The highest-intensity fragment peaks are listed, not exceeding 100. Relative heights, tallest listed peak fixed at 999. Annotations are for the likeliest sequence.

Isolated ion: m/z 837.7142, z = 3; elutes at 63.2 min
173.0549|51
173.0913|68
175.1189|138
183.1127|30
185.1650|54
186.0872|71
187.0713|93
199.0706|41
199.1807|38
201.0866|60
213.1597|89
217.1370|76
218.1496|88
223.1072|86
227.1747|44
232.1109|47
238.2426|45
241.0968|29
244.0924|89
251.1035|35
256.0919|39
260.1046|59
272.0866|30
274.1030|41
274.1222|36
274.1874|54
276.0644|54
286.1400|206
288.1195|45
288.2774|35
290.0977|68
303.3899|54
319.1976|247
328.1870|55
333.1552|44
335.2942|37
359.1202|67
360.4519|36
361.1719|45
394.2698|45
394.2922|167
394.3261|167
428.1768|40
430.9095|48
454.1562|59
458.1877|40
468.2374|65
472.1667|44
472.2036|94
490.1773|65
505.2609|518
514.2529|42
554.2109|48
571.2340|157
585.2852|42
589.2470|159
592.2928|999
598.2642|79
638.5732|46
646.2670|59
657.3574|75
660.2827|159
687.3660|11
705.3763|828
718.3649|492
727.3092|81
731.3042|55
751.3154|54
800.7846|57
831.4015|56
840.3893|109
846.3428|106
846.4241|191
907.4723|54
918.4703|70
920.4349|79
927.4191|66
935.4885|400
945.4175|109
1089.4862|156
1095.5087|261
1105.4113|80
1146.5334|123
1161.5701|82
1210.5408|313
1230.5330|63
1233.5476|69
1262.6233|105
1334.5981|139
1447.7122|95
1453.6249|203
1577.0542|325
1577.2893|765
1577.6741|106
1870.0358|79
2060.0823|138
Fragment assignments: 592.2928 -> y6 | 705.3763 -> y7 | 505.2609 -> y5 | 935.4885 -> y9 | 1210.5408 -> y11 | 1095.5087 -> y10 | 319.1976 -> y3 | 286.1400 -> internal DVA | 1453.6249 -> y14 | 589.2470 -> b6 | 660.2827 -> b7 | 571.2340 -> b6-18 | 945.4175 -> b10 | 846.3428 -> b9 | 187.0713 -> internal AN(deam) | 244.0924 -> internal DGA | 213.1597 -> internal VL | 218.1496 -> y2 | 727.3092 -> y14^2 | 173.0913 -> a2 | 290.0977 -> internal SSD | 359.1202 -> internal DGAD | 490.1773 -> b5 | 201.0866 -> b2 | 260.1046 -> internal C(cam)V | 328.1870 -> internal VLD | 185.1650 -> internal VL-28 | 276.0644 -> internal DC(cam) | 173.0549 -> internal DG | 232.1109 -> internal C(cam)V-28 | 288.1195 -> b3 | 472.1667 -> b5-18 | 274.1030 -> internal SGE | 256.0919 -> internal SGE-18 | 272.0866 -> internal SSD-18 | 687.3660 -> y7-18
Candidate peptides:
* AESSDVAN(deam)AVLDGADC(cam)VMLSGETAK	98%
PTMs: deamidation on N8 and carbamidomethylation on C16 | Theoretical neutral mass: 2510.1152 Da | Intensity explained: 51% | Source protein: Pyruvate kinase (A0A3Q0KH21) | Protein's organism: Schistosoma mansoni | Residues the ladder does not order: A1-E2, S4-D5, N8-A9, D12-A14, V17-M18, G21-E22, A24-K25

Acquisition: The sample derives from Schistosoma mansoni. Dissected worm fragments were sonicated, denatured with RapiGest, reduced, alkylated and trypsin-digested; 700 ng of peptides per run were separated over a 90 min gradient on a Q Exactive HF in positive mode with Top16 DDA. Sample conditions: material: esophageal fragment of adult worm; time: adult, 45 days after mouse infection. Proteolysis was carried out with trypsin. The experiment used Q Exactive HF as its mass spectrometer.